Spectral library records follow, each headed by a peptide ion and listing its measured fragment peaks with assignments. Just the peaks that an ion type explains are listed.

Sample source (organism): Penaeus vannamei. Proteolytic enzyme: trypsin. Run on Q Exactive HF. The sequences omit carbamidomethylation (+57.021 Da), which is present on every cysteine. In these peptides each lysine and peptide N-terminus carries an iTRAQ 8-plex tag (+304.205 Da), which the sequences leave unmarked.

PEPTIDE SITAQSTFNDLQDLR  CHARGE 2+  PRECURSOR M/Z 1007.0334
288.202 100% "y2";
392.242 48% "b1";
644.372 35% "y5";
175.119 30% "y1";
505.326 20% "b2";
1508.734 15% "y13";
606.376 14% "b3";
805.471 12% "b5";
487.316 12% "b2-H2O";
677.413 11% "b4";
998.523 11% "prec-NH3++";
1208.588 11% "y10";
1407.679 10% "y12";
477.331 10% "a2";
588.365 9% "b3-H2O";
1621.813 7% "y14";
998.027 7% "prec-H2O++";
1336.649 7% "y11";
1369.688 6% "b10"
Confidence in the match: 0.99